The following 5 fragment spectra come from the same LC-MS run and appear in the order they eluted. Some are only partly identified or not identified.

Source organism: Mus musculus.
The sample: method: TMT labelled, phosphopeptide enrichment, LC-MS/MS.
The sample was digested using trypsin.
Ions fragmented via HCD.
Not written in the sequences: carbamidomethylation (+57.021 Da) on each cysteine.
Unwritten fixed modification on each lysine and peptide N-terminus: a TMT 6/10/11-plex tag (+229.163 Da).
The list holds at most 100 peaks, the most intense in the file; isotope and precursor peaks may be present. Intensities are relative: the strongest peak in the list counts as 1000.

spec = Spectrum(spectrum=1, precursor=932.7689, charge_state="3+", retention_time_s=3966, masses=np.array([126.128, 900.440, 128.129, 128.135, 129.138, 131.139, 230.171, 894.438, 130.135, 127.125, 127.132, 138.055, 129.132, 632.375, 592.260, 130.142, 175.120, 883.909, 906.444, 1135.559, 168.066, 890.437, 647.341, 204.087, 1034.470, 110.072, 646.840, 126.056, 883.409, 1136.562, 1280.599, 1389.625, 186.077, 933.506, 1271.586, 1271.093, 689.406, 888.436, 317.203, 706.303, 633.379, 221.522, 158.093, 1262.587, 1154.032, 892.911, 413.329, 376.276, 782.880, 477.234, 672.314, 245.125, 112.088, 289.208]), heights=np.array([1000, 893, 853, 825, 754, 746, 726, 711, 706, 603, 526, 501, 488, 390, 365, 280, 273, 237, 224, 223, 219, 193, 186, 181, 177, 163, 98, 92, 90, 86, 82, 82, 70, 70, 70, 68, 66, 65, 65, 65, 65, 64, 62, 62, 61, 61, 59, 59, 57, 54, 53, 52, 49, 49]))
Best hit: SCDNASAKSS(+79.97)DSDVSDVSAISR [low]; SCDNASAKS(+79.97)SDSDVSDVSAISR [very low]; SCDNAS(+79.97)AKSSDSDVSDVSAISR [very low]
Protein match: Regulating synaptic membrane exocytosis protein 1 (Rims1, Q99NE5)
Labelled peaks (first sequence): immonium R-NH3 = 112.088, tag reporter = 126.128, tag reporter = 127.125, tag reporter = 127.132, tag reporter = 128.129, tag reporter = 128.135, tag reporter = 129.132, tag reporter = 129.138, tag reporter = 130.135, tag reporter = 130.142, tag reporter = 131.139, y1-NH3 = 158.093, y1 = 175.120, tag ion = 230.171, y2-NH3 = 245.125, a1 = 289.208, b1 = 317.203, b2 = 477.234, b3 = 592.260, y6 = 632.375, y6 13C = 633.379, b8 2+ = 646.840, b4 = 706.303, b13-H3PO4 2+ = 883.409, y11 = 1135.559, y11 13C = 1136.562, b21-H3PO4 2+ = 1262.587

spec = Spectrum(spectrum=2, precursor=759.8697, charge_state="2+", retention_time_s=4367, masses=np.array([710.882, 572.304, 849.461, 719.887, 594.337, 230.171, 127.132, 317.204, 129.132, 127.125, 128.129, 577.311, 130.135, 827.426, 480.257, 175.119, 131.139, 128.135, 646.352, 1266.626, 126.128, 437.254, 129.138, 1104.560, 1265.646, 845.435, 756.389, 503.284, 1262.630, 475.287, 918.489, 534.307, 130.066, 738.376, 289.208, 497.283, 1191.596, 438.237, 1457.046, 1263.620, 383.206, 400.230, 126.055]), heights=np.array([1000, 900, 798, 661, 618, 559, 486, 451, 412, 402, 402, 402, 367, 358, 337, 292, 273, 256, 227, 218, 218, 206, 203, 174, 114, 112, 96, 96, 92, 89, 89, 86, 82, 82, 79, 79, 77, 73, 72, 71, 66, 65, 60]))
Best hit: SWS(+79.97)PSAPPPQR [very high]
Calculated mass: 1517.7231 Da
Intensity explained: 81%
Protein match: Regulating synaptic membrane exocytosis protein 2 (Rims2, Q9EQZ7)
Order not shown by the fragments: P4-A6, P9-Q10
Labelled peaks: tag reporter = 126.128, tag reporter = 127.125, tag reporter = 127.132, tag reporter = 128.129, tag reporter = 128.135, tag reporter = 129.132, tag reporter = 129.138, tag reporter = 130.135, tag reporter = 131.139, y1 = 175.119, tag ion = 230.171, a1 = 289.208, b1 = 317.204, y3-NH3 = 383.206, y3 = 400.230, a2 = 475.287, y4-NH3 = 480.257, y4 = 497.283, b2 = 503.284, b3-H3PO4 = 572.304, y5-NH3 = 577.311, y5 = 594.337, precursor-H3PO4 2+ = 710.882, b5-H3PO4 = 756.389, b6-H3PO4 = 827.426, y8 = 849.461, y9-H3PO4 = 918.489, y10-H3PO4 = 1104.560

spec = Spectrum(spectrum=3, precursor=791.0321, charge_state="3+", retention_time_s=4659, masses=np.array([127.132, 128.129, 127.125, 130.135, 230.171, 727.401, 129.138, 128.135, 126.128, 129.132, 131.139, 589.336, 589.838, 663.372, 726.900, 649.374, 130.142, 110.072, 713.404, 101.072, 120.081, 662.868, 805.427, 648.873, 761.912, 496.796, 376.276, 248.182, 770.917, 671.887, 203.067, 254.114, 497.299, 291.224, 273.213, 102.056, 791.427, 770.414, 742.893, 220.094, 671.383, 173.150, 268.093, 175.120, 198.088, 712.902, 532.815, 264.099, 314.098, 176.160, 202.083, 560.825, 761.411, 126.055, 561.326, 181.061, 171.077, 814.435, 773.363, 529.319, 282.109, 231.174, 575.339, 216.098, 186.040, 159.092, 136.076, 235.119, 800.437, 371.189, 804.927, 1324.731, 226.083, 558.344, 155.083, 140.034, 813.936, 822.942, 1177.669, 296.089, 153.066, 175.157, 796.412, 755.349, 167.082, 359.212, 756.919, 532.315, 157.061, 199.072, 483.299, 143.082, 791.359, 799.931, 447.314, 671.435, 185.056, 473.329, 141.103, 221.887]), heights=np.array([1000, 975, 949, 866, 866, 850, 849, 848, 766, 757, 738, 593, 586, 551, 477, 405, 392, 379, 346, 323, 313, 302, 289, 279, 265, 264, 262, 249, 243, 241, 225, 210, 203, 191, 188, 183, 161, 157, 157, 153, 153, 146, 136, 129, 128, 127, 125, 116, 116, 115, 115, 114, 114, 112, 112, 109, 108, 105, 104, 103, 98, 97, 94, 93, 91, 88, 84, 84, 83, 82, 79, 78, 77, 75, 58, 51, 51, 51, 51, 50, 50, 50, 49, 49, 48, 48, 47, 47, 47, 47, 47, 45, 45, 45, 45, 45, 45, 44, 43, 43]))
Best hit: EKFEAGGFQSSQS(+79.97)TENS [very low]; EKFEAGGFQSS(+79.97)QSTENS [very low]; EKFEAGGFQS(+79.97)SQSTENS [very low]; EKFEAGGFQSSQST(+79.97)ENS [very low]
Protein match: Cytochrome c oxidase assembly factor 6 homolog (Coa6, Q8BGD8)
Labelled peaks (first sequence): immonium Q = 101.072, immonium E = 102.056, immonium F = 120.081, tag reporter = 126.128, tag reporter = 127.125, tag reporter = 127.132, tag reporter = 128.129, tag reporter = 128.135, tag reporter = 129.132, tag reporter = 129.138, tag reporter = 130.135, tag reporter = 130.142, tag reporter = 131.139, y2-H2O = 202.083, y2-NH3 = 203.067, y2 = 220.094, tag ion = 230.171, tag ion 13C = 231.174, b1 = 359.212, b4 2+ = 496.796, b4 2+ 13C = 497.299, b5 2+ = 532.315, b6 2+ = 560.825, b6 2+ 13C = 561.326, b7 2+ = 589.336, b7 2+ 13C = 589.838, b8 2+ = 662.868, b9 2+ = 726.900, b10-H2O 2+ = 761.411, b10 2+ = 770.414, b10 2+ 13C = 770.917, b11-H2O 2+ = 804.927, b11-NH3 2+ = 805.427, b11 2+ = 813.936, b7 = 1177.669, b8 = 1324.731

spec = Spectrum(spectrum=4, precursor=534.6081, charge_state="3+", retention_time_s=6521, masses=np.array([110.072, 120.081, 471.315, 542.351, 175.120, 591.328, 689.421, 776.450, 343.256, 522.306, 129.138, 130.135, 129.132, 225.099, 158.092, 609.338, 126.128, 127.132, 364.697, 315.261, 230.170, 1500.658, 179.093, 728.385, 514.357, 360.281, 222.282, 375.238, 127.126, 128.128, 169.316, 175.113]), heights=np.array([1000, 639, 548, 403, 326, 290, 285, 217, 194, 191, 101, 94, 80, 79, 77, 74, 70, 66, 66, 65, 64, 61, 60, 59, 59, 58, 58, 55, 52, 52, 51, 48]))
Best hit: LQAFSHS(+79.97)FSIR [very high]
Calculated mass: 1600.7966 Da
Intensity explained: 93%
Protein match: Tumor protein D52 (Tpd52, F8WHQ1)
Order not shown by the fragments: H6-S7, S9-I10
Labelled peaks: immonium H = 110.072, immonium F = 120.081, tag reporter = 126.128, tag reporter = 127.126, tag reporter = 127.132, tag reporter = 128.128, tag reporter = 129.132, tag reporter = 129.138, tag reporter = 130.135, y1-NH3 = 158.092, y1 = 175.120, int(SH) = 225.099, tag ion = 230.170, a1 = 315.261, b1 = 343.256, y6-H3PO4 2+ = 364.697, y3 = 375.238, b2 = 471.315, a3 = 514.357, y4 = 522.306, b3 = 542.351, y5-H3PO4 = 591.328, b4 = 689.421, y6-H3PO4 = 728.385, b5 = 776.450

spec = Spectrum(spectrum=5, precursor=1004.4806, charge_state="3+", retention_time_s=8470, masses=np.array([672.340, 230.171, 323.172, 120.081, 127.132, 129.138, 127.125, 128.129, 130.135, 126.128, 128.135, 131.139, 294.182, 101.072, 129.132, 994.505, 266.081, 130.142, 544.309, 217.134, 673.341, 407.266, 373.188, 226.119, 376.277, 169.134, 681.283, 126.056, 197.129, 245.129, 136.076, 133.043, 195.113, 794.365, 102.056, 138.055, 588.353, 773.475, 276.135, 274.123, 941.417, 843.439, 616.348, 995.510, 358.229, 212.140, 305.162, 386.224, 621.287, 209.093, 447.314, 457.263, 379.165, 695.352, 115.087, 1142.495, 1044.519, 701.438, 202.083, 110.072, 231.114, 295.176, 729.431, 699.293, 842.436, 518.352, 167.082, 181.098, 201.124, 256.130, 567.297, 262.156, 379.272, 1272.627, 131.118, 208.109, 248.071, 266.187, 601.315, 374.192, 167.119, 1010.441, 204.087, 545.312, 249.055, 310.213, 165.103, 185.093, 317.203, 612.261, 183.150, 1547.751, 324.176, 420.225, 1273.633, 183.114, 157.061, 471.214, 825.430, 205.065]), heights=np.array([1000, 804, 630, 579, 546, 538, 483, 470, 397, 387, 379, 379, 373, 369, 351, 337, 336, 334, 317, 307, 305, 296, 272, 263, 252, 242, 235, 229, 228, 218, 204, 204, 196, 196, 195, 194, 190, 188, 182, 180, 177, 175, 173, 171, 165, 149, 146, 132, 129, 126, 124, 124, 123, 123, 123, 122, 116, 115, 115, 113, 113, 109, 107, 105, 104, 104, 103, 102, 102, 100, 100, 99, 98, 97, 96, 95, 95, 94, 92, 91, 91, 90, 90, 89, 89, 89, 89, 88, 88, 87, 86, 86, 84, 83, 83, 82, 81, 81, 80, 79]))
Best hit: SS(+79.97)AGSLESNVEFQPFQPPQPPVLCS [very high]
Calculated mass: 3010.3986 Da
Intensity explained: 65%
Protein match: IQ motif and SEC7 domain-containing protein 1 (Iqsec1, Q8R0S2)
Order not shown by the fragments: S2-G4, L6-E7, S8-N9, V10-Q16, P17-Q19, P20-V22, C24-S25
Labelled peaks: immonium Q = 101.072, immonium E = 102.056, immonium F = 120.081, tag reporter = 126.128, tag reporter = 127.125, tag reporter = 127.132, tag reporter = 128.129, tag reporter = 128.135, tag reporter = 129.132, tag reporter = 129.138, tag reporter = 130.135, tag reporter = 130.142, tag reporter = 131.139, immonium C(cam) = 133.043, tag ion = 230.171, y2-H2O = 248.071, y2 = 266.081, int(PPV) = 294.182, int(PVL) = 310.213, b1 = 317.203, int(QPP) = 323.172, int(QPP) 13C = 324.176, int(FQP) = 373.188, int(FQP) 13C = 374.192, y3 = 379.165, b2-H3PO4 = 386.224, int(PPVL) = 407.266, int(PPQP) = 420.225, b3-H3PO4 = 457.263, int(PFQPP) = 567.297, b5-H3PO4 = 601.315, b4 = 612.261, int(PPQPPV) = 616.348, y6 = 672.340, y6 13C = 673.341, b5-H2O = 681.283, int(PFQPPQ) = 695.352, b5 = 699.293, b6-H2O = 794.365, b7-H3PO4 = 843.439, b7 = 941.417, y9 = 994.505, y9 13C = 995.510, b8-H2O = 1010.441, b9-H3PO4 = 1044.519, b9 = 1142.495, b11-H3PO4 = 1272.627, b11-H3PO4 13C = 1273.633, b13-H3PO4 = 1547.751